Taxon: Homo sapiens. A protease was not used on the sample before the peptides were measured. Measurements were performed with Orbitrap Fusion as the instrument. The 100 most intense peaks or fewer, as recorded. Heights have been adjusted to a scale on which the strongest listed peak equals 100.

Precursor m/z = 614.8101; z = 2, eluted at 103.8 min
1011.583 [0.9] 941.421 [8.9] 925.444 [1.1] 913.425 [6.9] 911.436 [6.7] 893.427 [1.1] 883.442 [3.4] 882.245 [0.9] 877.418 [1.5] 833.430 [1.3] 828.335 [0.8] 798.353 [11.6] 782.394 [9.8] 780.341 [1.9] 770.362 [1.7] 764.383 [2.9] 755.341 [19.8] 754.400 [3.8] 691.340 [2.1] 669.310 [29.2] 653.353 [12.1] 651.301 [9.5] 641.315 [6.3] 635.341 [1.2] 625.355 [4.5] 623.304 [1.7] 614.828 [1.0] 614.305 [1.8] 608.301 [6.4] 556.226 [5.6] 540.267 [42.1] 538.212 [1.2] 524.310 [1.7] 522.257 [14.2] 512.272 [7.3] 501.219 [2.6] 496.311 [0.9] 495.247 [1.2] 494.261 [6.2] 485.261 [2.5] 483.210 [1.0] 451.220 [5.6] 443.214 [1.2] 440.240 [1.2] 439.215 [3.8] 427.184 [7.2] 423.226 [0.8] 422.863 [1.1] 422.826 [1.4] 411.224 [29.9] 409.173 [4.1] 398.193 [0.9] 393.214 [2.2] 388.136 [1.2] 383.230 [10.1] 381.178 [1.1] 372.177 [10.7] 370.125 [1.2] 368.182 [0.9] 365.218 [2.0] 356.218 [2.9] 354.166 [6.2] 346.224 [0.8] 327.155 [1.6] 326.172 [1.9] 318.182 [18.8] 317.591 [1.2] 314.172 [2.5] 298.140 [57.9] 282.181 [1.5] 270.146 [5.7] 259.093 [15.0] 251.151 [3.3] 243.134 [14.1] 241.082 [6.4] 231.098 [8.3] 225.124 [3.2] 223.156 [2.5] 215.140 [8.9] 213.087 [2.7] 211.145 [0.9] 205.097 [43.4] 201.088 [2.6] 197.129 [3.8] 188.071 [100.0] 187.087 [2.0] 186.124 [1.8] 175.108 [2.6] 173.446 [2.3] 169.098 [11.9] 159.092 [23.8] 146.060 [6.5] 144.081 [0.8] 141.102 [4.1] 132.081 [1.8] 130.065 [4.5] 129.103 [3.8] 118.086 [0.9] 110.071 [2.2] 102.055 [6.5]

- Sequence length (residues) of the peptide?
  Number of residues: 10.

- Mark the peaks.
  internal PAE at 298.140 | y(1) at 205.097 | b(5) at 540.267 | internal ELPA at 411.224 | b(6) at 669.310 | immonium W at 159.092 | y(2) at 318.182 | b(2) at 259.093 | b(5)-H2O at 522.257 | internal PAEIEL at 653.353 | b(3) at 372.177 | b(7) at 782.394 | b(6)-H2O at 651.301 | a(2) at 231.098 | a(5) at 512.272 | b(8) at 911.436 | a(1) at 102.055 | b(2)-H2O at 241.082 | a(6) at 641.315 | b(3)-H2O at 354.166 | b(4)-H2O at 451.220 | a(7) at 754.400 | a(8) at 883.442 | b(7)-H2O at 764.383 | internal IEL at 356.218 | internal EIEL at 485.261 | internal AEI at 314.172 | y(1)-H2O at 187.087 | internal LPA at 282.181 | internal AEIE at 443.214 | b(8)-H2O at 893.427

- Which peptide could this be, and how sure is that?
  EELPAEIELW
Probability: 99%
Competing matches: n/a